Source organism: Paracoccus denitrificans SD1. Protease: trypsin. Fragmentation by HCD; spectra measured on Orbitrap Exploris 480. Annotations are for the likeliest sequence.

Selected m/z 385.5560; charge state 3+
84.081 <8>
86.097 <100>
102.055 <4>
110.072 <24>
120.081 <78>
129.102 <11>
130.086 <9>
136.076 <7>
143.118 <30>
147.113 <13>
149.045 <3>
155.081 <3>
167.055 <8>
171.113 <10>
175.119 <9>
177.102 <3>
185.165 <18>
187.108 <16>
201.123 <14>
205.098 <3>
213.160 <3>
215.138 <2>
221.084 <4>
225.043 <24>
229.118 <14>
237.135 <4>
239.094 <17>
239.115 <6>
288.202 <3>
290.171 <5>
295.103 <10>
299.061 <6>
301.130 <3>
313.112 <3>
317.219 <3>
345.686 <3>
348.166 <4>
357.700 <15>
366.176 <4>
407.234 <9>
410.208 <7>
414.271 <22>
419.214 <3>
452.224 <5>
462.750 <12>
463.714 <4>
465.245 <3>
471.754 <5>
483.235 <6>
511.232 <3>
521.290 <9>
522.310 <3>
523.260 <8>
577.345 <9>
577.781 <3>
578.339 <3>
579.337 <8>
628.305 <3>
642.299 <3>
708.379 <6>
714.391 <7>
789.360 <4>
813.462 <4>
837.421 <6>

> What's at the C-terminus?
It is lysine (K).

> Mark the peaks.
147.113: y1 +K
317.219: y3 +GL
414.271: y4 +P
714.391: y6 +HY
357.700: y6²⁺
813.462: y7 +V
407.234: y7²⁺
471.754: y8²⁺ +E
521.290: y9²⁺ +V
213.160: b2 +IV
129.102: y1-H2O
130.086: y1-NH3
462.750: y8-H2O²⁺
185.165: a2
143.118: int GL-CO
155.081: int PG
171.113: int GL
201.123: int VE-CO
229.118: int VE
237.135: int VH
301.130: int HY
348.166: int EVH-H2O
366.176: int EVH
465.245: int VEVH
84.081: imm K-NH3
86.097: imm L/I
102.055: imm E
110.072: imm H
136.076: imm Y

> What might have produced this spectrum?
{"IVEVHYPGLK": 0.99}

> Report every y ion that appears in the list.
y1, y3, y4, y6, y7, y8 and y9.